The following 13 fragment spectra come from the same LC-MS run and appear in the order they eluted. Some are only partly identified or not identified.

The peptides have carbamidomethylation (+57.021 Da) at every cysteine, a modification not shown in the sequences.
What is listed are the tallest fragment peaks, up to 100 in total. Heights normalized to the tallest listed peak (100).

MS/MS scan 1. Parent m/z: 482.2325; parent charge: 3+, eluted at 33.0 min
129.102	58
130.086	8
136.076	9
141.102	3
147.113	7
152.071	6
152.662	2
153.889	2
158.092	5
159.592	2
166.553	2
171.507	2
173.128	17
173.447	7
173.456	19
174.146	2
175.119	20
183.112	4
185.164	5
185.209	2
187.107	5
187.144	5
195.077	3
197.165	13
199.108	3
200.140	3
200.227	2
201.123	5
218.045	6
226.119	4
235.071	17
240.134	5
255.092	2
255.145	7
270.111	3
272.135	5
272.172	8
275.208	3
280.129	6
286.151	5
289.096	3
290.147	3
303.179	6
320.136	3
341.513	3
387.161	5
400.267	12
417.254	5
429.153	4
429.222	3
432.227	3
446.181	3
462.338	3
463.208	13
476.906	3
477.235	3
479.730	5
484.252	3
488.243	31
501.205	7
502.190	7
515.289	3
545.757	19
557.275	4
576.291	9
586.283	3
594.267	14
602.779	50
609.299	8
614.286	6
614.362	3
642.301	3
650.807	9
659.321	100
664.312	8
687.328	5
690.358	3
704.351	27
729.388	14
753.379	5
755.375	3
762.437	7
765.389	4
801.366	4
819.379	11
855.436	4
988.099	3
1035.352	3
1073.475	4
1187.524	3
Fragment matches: no ion series assigned
Call: no reliable match

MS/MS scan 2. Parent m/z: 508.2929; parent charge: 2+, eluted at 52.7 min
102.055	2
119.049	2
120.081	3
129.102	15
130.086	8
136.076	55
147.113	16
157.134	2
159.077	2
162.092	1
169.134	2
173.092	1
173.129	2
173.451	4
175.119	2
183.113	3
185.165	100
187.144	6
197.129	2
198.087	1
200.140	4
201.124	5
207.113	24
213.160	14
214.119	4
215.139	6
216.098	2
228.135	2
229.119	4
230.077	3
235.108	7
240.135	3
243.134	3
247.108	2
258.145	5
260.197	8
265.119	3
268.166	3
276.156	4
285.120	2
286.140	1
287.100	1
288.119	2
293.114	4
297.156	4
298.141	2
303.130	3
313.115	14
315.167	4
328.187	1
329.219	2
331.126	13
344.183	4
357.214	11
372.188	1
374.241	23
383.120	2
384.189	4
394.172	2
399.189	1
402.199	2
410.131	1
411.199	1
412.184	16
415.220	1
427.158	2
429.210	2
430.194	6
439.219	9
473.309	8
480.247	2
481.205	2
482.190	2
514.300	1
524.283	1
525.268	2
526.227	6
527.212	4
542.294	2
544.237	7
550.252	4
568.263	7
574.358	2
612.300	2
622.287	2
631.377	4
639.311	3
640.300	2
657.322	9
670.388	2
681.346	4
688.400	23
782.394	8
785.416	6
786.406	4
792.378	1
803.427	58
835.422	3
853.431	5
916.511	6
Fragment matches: a2 (185.165), y8 (803.427), y1 (147.113), y1-H2O (129.102), b2 (213.160), internal SNE-H2O (313.115), internal SNE (331.126), b7 (657.322), y1-NH3 (130.086), y5 (473.309), y2 (260.197), y8-H2O (785.416), y9 (916.511), internal GGV (214.119), internal LSN (315.167), y8-NH3 (786.406), internal LSN-H2O (297.156), b7-H2O (639.311), b7-NH3 (640.300), imm E (102.055), b5-H2O (525.268)
Call: VLSNEGGVLK (prob. 0.85)
Modifications: none
Precursor mass error: +0.3 ppm
Bonds covered: 6 of 9
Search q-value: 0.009

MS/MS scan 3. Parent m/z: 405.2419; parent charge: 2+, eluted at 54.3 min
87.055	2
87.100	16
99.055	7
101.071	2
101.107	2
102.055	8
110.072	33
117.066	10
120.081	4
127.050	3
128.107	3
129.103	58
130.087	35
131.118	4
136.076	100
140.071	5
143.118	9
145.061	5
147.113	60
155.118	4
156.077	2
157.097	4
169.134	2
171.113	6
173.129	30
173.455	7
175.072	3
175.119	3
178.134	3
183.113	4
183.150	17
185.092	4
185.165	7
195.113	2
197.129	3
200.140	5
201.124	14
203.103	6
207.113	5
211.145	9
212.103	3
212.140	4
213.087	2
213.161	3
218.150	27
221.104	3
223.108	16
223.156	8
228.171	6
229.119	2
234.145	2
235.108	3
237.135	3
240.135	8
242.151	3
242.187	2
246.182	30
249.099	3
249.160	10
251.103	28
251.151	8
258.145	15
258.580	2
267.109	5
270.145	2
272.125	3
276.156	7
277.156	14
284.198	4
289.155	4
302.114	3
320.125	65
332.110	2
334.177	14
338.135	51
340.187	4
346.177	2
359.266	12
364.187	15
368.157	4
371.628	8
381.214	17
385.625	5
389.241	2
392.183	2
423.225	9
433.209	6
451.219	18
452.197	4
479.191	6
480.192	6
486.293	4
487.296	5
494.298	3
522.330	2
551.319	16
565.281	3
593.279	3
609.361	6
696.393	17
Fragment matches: imm Y (136.076), internal SSY-H2O (320.125), y1 (147.113), y1-H2O (129.103), internal SSY (338.135), y1-NH3 (130.087), a2 (173.129), y2 (246.182), b4 (451.219), y6 (696.393), internal SYL (364.187), b2 (201.124), y3 (359.266), a4 (423.225), y5 (609.361), y2-H2O (228.171), b4-H2O (433.209), b2-H2O (183.113), y6-NH3++ (340.187), internal SYL-H2O (346.177), y4 (522.330), imm K (101.107), b3-H2O (270.145)
Call: ISSYLVK (prob. 0.95)
Modifications: none
Precursor mass error: -0.3 ppm
Bonds covered: 6 of 6
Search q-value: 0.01
Another precursor seems to contribute: GSLGLYAK (2+, m/z 404.73): b2 (145.061), y2 (218.150), b3 (258.145), y3 (381.214), y4 (494.298), y5 (551.319)

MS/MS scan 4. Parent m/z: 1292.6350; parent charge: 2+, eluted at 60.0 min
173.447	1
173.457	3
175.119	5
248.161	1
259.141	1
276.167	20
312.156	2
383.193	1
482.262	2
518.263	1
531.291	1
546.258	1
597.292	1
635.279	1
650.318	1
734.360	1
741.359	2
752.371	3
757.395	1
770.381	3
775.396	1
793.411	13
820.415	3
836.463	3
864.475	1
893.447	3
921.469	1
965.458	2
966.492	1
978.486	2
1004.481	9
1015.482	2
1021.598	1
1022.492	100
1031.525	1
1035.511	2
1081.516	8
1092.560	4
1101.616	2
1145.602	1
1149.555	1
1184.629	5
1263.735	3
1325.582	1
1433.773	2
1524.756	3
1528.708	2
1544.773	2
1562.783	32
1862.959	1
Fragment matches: no ion series assigned
Call: unassigned

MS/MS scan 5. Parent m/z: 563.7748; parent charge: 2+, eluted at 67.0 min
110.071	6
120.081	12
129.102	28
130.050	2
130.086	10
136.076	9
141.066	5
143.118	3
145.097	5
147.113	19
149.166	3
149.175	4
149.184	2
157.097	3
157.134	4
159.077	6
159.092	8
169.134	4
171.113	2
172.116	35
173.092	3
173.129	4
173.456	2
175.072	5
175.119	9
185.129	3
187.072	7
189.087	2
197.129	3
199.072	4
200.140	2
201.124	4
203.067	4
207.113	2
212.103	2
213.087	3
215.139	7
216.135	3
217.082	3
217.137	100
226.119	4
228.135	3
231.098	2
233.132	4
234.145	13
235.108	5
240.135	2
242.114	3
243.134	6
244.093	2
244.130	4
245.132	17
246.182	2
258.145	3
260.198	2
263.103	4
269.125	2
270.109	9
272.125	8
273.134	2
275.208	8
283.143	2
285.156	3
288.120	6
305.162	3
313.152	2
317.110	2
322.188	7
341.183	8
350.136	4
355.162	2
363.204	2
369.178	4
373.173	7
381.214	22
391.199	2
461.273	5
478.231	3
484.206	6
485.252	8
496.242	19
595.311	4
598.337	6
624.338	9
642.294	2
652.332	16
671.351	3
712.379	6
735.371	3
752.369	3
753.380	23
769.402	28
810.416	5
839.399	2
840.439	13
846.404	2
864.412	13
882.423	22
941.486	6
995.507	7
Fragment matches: no ion series assigned
Call: unknown

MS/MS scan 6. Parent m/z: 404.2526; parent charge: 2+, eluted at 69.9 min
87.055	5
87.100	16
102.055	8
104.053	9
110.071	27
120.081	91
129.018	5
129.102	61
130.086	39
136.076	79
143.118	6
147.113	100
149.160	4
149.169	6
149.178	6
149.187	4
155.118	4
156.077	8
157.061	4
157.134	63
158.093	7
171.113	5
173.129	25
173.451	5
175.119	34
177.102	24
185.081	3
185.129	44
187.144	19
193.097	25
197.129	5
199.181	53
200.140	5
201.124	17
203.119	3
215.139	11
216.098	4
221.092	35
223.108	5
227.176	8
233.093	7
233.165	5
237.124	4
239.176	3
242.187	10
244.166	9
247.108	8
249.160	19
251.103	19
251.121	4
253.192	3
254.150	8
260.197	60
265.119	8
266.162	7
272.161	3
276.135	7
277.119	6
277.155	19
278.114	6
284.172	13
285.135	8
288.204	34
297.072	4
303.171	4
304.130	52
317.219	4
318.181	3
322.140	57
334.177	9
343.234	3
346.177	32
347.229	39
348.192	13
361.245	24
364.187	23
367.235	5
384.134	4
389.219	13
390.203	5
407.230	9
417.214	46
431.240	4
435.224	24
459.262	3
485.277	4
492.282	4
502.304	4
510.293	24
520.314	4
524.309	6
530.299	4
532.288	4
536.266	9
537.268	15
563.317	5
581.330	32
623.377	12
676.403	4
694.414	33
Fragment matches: y1 (147.113), imm Y (136.076), y1-H2O (129.102), y2 (260.197), internal GYT (322.140), a2 (199.181), internal GYT-H2O (304.130), y1-NH3 (130.086), y6 (694.414), y5 (581.330), y3 (361.245), internal LGYT (435.224), y2-H2O (242.187), internal LGY (334.177), b2 (227.176), y4 (524.309), y5-H2O (563.317), b5-H2O (530.299), y6-H2O (676.403), y3-H2O (343.234)
Call: ILGYTLK (prob. 0.45); IALYSIK (prob. 0.45)

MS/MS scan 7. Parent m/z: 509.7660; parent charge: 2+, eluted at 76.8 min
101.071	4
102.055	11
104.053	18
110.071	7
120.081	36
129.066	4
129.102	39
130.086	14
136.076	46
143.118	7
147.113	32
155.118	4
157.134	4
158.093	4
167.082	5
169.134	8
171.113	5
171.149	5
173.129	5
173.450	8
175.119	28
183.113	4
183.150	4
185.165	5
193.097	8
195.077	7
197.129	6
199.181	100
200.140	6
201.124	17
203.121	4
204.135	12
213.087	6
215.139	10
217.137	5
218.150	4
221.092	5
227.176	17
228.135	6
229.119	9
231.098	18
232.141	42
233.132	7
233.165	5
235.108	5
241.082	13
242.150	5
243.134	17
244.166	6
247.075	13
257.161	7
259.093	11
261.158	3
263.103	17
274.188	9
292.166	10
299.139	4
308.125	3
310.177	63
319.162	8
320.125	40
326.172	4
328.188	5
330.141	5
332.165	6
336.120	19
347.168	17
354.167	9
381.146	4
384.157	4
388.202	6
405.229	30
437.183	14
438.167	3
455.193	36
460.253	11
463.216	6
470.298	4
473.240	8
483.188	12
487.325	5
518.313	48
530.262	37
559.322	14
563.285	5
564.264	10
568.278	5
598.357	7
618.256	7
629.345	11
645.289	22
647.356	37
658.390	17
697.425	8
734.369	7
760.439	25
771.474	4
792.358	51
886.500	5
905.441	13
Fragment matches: a2 (199.181), y2 (310.177), y6 (792.358), imm Y (136.076), internal FDG (320.125), y1-H2O (129.102), y4 (530.262), imm F (120.081), y1 (147.113), y5 (645.289), internal DGY (336.120), b2 (227.176), y1-NH3 (130.086), y7 (905.441), internal FDGY (483.188), y2-H2O (292.166), y3 (473.240), internal GYY (384.157)
Call: IIFDGYYK (prob. 0.99)
Modifications: none
Precursor mass error: +0.3 ppm
Bonds covered: 7 of 7
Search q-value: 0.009

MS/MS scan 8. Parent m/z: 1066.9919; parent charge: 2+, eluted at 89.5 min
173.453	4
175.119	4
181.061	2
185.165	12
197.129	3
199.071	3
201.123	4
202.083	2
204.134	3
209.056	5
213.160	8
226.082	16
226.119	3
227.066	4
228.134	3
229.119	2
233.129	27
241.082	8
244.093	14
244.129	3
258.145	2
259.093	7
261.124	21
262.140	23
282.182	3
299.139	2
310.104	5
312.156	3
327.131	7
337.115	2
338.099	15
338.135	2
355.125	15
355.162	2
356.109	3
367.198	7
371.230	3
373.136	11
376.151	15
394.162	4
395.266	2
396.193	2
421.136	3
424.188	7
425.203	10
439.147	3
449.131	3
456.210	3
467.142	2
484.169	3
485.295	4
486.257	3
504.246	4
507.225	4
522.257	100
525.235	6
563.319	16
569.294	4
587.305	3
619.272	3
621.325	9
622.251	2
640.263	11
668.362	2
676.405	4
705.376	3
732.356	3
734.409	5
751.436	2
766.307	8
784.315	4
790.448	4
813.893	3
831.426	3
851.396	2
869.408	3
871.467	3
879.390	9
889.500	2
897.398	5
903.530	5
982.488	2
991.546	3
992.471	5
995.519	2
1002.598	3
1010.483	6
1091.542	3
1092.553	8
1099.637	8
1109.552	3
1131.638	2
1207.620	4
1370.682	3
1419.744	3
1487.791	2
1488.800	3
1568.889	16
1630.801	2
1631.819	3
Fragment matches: no ion series assigned
Call: unassigned
Some peaks fit a peptide that may have been co-isolated: ENEEPYYTDGSILVPYDK (2+, m/z 1066.48): b2 (244.093), y2 (262.140), b3 (373.136), y3 (425.203), y4 (522.257), y5 (621.325), y6 (734.409), y9 (991.546), y11 (1207.620), y12 (1370.682), y14 (1630.801)

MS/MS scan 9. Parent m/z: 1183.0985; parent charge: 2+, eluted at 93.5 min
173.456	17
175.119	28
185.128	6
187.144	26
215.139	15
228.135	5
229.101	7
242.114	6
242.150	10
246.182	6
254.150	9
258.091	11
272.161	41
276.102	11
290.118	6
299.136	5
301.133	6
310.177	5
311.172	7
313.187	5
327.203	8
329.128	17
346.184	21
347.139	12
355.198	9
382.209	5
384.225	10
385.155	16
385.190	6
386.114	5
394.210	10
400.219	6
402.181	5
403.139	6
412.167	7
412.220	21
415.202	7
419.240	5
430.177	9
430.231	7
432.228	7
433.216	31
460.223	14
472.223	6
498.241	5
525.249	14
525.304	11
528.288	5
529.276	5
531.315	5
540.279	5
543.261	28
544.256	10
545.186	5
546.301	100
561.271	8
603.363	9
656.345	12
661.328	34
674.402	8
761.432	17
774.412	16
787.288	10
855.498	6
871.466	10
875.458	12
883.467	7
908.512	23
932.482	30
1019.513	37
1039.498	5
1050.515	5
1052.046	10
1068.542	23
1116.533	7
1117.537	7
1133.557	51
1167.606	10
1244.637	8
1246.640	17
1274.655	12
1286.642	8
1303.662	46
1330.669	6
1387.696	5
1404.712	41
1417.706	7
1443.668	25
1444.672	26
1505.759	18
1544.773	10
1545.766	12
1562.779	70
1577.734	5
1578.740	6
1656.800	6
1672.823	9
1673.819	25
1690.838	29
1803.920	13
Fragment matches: no ion series assigned
Call: none found
Some peaks fit a peptide that may have been co-isolated: TIGMSALQGTTGLNSGTIDLSGNR (2+, m/z 1182.60): y1 (175.119), b2 (215.139), b3 (272.161), y3 (346.184), y4 (433.216), y5 (546.301), b6 (561.271), y6 (661.328), y7 (774.412), y8 (875.458), y9 (932.482), y10 (1019.513), y11 (1133.557), y12 (1246.640), y13 (1303.662), y14 (1404.712), y15 (1505.759), y16 (1562.779), y17 (1690.838), y18 (1803.920)

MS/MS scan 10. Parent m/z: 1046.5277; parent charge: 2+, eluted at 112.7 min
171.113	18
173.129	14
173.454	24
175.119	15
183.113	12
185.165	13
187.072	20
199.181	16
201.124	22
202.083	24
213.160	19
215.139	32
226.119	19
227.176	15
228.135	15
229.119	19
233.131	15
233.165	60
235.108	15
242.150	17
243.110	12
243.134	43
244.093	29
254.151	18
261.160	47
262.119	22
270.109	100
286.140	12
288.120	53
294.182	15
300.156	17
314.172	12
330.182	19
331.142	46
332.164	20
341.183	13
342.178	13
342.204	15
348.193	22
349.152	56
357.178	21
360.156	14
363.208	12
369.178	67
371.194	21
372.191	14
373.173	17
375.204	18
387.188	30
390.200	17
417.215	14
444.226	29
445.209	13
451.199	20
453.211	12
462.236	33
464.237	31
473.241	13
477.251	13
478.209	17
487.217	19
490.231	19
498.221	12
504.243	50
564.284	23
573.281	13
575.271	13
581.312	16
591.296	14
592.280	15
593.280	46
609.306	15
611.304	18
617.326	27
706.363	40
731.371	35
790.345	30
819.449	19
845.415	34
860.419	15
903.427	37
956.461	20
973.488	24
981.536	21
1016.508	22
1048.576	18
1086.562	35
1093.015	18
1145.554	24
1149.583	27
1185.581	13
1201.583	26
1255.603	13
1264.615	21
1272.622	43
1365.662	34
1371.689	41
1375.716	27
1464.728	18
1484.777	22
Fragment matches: no ion series assigned
Call: unknown
Some peaks fit a peptide that may have been co-isolated: IFNSFIVADLQNNLNQDK (2+, m/z 1047.04): b2 (261.160), b3 (375.204), y3 (390.200), b4 (462.236), y4 (504.243), b5 (609.306), y5 (617.326), y6 (731.371), y7 (845.415), y10 (1201.583), y11 (1272.622), y12 (1371.689), y13 (1484.777)

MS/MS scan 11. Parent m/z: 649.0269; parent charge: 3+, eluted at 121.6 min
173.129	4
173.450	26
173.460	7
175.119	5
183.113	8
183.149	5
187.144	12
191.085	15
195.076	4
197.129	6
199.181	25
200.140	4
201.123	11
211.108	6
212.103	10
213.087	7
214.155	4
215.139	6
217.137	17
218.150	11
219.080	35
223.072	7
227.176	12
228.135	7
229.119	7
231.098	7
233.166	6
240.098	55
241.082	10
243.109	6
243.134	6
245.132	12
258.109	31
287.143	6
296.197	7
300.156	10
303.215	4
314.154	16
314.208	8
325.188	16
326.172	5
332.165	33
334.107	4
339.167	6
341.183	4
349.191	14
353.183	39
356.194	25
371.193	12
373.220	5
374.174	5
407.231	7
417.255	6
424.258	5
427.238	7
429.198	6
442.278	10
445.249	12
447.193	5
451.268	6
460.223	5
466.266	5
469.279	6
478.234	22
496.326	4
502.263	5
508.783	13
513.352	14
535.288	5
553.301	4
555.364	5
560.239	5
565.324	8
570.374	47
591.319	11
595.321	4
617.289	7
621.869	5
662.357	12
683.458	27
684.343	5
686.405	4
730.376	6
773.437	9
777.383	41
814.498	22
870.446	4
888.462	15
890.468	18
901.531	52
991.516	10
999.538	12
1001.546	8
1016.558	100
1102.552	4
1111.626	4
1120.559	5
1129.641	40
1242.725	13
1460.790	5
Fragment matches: no ion series assigned
Call: none found
Some peaks fit a peptide that may have been co-isolated: LNQIGSLTETLDAIEMAK (3+, m/z 649.68): y2 (218.150), b2 (228.135), y3 (349.191), b3 (356.194), b4 (469.279), y4 (478.234), y5 (591.319), y6 (662.357), y7 (777.383), y8 (890.468), y9 (991.516), y10 (1120.559)

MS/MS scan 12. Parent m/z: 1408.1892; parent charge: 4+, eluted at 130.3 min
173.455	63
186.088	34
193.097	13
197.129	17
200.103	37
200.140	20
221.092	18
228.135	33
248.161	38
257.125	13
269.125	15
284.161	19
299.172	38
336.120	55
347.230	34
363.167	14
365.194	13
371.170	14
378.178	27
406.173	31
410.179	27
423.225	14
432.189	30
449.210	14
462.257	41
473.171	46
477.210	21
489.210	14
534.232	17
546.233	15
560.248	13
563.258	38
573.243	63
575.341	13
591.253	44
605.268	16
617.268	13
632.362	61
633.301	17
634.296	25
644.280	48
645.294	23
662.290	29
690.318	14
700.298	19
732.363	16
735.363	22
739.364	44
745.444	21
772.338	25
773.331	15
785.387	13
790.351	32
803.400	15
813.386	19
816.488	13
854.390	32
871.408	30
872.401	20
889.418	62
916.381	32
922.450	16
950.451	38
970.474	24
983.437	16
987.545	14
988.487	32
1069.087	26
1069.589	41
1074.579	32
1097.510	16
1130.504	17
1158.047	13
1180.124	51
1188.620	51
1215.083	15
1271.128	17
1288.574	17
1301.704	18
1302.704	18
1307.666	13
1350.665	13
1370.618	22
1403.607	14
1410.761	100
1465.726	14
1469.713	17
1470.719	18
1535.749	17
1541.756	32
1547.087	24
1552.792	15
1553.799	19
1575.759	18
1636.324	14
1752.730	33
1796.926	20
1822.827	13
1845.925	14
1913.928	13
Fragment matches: no ion series assigned
Call: not identified

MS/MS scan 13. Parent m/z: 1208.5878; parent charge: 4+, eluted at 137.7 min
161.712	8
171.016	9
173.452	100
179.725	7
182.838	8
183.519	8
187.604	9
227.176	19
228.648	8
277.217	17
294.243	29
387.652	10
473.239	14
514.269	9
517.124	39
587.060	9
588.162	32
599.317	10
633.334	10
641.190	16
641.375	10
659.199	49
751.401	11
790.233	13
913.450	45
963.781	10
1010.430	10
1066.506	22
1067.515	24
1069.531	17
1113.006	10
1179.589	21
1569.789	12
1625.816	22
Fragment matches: no ion series assigned
Call: no confident match

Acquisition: The sample under study is from Fusobacterium nucleatum subsp. nucleatum ATCC 23726. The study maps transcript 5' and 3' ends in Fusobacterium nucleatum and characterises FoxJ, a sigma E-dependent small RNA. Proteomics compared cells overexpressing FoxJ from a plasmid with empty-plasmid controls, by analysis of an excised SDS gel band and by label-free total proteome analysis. Recorded for this sample: strain: ATCC 23726; material: cells; genome: NZ_CP028109.1. Protease used: trypsin. Acquisition: HCD on Orbitrap Fusion.